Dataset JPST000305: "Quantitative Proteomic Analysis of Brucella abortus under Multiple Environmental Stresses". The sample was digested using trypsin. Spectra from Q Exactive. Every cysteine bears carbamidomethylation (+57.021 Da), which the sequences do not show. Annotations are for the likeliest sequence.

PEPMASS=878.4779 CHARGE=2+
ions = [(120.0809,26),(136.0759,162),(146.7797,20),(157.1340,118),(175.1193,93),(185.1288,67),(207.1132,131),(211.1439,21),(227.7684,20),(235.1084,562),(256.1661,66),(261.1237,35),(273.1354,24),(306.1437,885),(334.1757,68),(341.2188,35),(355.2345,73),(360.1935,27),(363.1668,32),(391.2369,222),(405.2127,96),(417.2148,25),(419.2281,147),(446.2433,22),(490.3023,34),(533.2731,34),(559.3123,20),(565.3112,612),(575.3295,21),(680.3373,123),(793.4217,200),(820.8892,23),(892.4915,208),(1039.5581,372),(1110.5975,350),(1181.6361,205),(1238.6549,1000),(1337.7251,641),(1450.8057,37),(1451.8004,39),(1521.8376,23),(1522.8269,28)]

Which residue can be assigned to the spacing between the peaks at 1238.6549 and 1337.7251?
For a gap of 99.0702, the match is valine (V), with residue mass 99.0684.

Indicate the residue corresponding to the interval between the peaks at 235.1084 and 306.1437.
The spacing of 71.0353 matches alanine (A), whose residue mass is 71.0371.

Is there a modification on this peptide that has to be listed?
No, none to report.

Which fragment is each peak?
- y12, 1238.6549
- b3, 306.1437
- y13, 1337.7251
- y5, 565.3112
- b2, 235.1084
- y9, 1039.5581
- y10, 1110.5975
- a4, 391.2369
- y8, 892.4915
- y11, 1181.6361
- y7, 793.4217
- immonium Y, 136.0759
- b4, 419.2281
- a2, 207.1132
- y6, 680.3373
- internal AI-CO, 157.1340
- y1, 175.1193
- internal AAIV, 355.2345
- internal GIY, 334.1757
- internal AI, 185.1288
- internal AAI, 256.1661
- y14 iso1, 1451.8004
- y14, 1450.8057
- internal AIVG, 341.2188
- immonium F, 120.0809
- y15, 1521.8376

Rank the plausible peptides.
{"YAAIVGAAFVIDGGIYR": "secure, 99%"}

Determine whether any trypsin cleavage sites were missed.
None.

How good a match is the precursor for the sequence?
Theoretical m/z 878.4751; mass error +3.2 ppm.